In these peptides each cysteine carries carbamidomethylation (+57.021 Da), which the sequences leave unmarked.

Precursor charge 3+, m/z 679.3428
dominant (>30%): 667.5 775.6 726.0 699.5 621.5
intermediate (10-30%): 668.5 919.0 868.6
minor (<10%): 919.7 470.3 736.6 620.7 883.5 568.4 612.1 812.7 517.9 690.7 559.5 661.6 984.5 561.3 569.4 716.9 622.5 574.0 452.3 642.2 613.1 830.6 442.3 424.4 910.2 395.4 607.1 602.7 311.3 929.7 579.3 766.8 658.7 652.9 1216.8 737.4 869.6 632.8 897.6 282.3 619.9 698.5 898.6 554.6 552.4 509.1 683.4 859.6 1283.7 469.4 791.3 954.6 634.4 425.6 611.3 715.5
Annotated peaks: 775.6 y13^2 | 726.0 y12^2 | 699.5 b12-H2O^2 | 621.5 y5 | 919.0 y15^2 | 868.6 y14^2 | 470.3 b4-NH3 | 736.6 y6 | 883.5 y7 | 612.1 y10^2 | 984.5 y8 | 561.3 y9^2 | 622.5 y5+i | 442.3 y7^2 | 395.4 y3 | 311.3 y5^2 | 282.3 y2
Best candidate: QATWVDLTHTFDPEIPR[Label:13C(6)15N(4)]
Chance of being right: 99%
Mods: a heavy SILAC label on R17
Formula: C86[13C]6H136N20[15N]4O28
Calculated monoisotopic mass: 2035.0039 Da
Error: +1.3 ppm
Matched intensity: 51%
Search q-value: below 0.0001
Taxon: Staphylococcus aureus
Precursor neutral mass: 2035.007 Da
Order not fixed by the main ion series: Q1-A2, D6-L7, P13-E14, P16-R17

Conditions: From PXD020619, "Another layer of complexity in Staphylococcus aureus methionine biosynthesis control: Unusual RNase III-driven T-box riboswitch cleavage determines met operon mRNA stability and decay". The material is from Staphylococcus aureus subsp. aureus str. Newman. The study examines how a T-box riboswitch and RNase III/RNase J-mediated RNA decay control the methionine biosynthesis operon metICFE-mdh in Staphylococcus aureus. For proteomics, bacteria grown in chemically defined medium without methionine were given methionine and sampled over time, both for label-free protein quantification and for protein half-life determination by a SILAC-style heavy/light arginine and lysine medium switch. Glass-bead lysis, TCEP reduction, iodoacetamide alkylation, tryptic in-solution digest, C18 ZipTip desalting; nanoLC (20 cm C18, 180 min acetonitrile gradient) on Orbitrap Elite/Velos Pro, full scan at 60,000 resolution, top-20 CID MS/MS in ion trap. Digestion: trypsin. Tandem mass spectra were obtained by CID. Expect fragment mass errors of up to 0.5 m/z.